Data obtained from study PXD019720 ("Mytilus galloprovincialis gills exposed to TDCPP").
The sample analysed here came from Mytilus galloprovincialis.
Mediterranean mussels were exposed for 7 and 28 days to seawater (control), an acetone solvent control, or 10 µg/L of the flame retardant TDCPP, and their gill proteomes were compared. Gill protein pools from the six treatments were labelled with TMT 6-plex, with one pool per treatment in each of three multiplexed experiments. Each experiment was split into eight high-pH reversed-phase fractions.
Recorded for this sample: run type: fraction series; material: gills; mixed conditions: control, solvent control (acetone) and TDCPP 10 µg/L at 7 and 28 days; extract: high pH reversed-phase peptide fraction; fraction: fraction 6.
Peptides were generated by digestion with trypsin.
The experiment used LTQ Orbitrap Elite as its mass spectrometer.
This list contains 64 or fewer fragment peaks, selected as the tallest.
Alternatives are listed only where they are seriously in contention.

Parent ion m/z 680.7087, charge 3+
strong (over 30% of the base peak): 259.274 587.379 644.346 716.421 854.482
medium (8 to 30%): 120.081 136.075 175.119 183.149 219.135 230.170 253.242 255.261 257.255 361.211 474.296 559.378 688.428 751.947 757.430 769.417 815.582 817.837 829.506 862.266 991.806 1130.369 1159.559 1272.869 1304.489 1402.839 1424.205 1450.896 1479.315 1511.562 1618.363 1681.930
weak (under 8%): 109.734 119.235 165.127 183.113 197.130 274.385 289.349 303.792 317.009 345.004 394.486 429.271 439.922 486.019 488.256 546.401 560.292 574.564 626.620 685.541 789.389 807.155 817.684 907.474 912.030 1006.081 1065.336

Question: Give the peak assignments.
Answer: {"y_1": 175.119, "whole tag": 230.170, "b_1": 361.211, "b_2": 474.296, "y_4": 488.256, "a_3": 559.378, "b_3": 587.379, "y_6": 644.346, "a_4": 688.428, "b_4": 716.421, "y_7": 757.430, "b_5": 829.506, "y_8": 854.482}

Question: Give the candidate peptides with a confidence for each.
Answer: [+229.1629]-MLLEINQDPLGVQGQR - 0.99

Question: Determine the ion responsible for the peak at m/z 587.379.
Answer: m/z 587.379, ion b_3, the first 3 residues (MLL), charge 1+.

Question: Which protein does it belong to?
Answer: Alpha-N-acetylgalactosaminidase (MGAL_10B086417, A0A8B6CJB2), residues 32 to 47.

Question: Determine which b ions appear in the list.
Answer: b1, b2, b3, b4 and b5.